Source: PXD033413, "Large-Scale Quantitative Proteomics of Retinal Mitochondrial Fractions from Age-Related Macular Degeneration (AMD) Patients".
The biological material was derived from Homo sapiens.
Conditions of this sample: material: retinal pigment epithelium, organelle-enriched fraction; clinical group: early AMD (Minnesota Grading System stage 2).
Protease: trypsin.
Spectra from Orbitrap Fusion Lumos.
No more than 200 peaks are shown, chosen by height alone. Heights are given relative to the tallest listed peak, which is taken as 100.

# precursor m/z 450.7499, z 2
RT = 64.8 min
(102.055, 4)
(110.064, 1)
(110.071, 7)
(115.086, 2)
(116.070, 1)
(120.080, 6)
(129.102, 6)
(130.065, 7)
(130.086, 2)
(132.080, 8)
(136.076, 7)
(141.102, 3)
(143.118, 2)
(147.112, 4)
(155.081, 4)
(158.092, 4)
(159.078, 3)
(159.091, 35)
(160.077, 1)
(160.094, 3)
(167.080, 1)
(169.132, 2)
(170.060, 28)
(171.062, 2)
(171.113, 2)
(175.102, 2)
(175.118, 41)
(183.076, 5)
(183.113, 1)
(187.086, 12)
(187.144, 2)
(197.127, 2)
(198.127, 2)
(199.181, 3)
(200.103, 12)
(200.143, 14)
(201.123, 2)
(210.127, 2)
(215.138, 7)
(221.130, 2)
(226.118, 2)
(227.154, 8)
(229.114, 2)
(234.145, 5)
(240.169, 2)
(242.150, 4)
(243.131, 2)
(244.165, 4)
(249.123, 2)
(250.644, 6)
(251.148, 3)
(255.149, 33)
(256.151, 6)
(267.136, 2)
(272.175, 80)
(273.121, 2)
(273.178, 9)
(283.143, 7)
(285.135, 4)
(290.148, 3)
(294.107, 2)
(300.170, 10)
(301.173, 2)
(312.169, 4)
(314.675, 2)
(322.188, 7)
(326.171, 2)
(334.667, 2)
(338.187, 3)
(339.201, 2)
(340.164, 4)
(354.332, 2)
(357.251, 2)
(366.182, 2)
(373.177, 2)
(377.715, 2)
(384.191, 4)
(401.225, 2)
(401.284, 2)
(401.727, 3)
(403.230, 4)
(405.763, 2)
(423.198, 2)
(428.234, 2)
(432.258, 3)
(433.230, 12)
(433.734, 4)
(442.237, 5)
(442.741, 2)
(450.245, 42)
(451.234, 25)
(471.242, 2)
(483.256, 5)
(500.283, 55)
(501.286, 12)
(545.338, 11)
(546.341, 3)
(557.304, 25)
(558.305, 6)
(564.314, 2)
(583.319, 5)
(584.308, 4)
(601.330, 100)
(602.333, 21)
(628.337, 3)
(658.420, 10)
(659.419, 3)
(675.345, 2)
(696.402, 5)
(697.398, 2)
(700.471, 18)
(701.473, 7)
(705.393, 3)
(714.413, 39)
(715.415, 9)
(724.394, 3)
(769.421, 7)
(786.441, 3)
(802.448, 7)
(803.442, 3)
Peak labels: y1 +R 175.118, y2 +D 290.148, y3 +L 403.230, y4 +P 500.283, y4^2+ 250.644, y5 +T 601.330, y6 +I 714.413, b2 +WI 300.170, y1-NH3 158.092, y2-NH3 273.121, y4-NH3 483.256, y5-H2O 583.319, y5-NH3 584.308, y6-H2O 696.402, a2 272.175, precursor-NH3^2+ 442.237, internal IT-CO 187.144, internal IT-H2O 197.127, internal IT 215.138, internal PLD 326.171, immonium W 159.091, immonium W iso1 160.094, y4^2+ iso1 251.148, a2 iso1 273.178, b2 iso1 301.173, precursor-NH3^2+ iso1 442.741, y4 iso1 501.286, y5 iso1 602.333, y6 iso1 715.415
Rank 1: WITPLDR [secure]
Chemical formula: C42H65N11O11 | Intensity explained: 49% | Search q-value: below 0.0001 | Organism: Homo sapiens | Measured neutral mass: 899.485 Da | Stretches of unproven order: none